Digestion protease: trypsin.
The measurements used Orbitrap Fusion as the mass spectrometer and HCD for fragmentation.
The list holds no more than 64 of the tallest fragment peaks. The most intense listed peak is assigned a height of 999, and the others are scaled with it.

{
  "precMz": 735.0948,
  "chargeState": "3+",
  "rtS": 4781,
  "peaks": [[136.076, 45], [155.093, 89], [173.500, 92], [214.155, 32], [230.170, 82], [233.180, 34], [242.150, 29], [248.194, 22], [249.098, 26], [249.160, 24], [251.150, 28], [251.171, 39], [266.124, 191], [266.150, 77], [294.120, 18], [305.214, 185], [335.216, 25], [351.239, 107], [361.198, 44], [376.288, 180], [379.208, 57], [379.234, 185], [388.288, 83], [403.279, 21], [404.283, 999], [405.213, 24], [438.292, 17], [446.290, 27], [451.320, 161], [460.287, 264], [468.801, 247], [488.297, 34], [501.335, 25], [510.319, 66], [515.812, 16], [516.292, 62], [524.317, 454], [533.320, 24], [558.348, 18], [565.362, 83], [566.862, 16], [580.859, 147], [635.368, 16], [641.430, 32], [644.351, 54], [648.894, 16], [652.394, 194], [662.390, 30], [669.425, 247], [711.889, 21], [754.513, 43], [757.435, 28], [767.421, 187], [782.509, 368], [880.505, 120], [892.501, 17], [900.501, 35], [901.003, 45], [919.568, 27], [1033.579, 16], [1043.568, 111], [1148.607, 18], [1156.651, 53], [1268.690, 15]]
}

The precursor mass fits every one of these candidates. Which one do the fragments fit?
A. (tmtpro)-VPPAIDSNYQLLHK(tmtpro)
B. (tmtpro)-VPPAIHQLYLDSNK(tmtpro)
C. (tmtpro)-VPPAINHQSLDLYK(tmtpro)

Option B, (tmtpro)-VPPAIHQLYLDSNK(tmtpro).

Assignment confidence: 99%
Peak annotations:
404.283,b1+
524.317,b7++
782.509,b5+
460.287,b6++
669.425,b4+
652.394,y3+
266.124,int. HQ
767.421,y4+
305.214,intact tag
379.234,int. PPAI
376.288,a1+
451.320,y1+
580.859,b8++
880.505,y5+
1043.568,y6+
565.362,y2+
266.150,int. PPA
516.292,int. PPAIH
379.208,int. IHQ
644.351,int. PPAIHQ
1156.651,y7+
901.003,y13++ M+1
136.076,immonium Y
754.513,a5+
900.501,y13++
214.155,int. QL-CO
641.430,a4+
662.390,b9++
242.150,int. QL
251.150,int. IH
919.568,b6+
501.335,b2+
405.213,int. QLY
635.368,y3-NH3+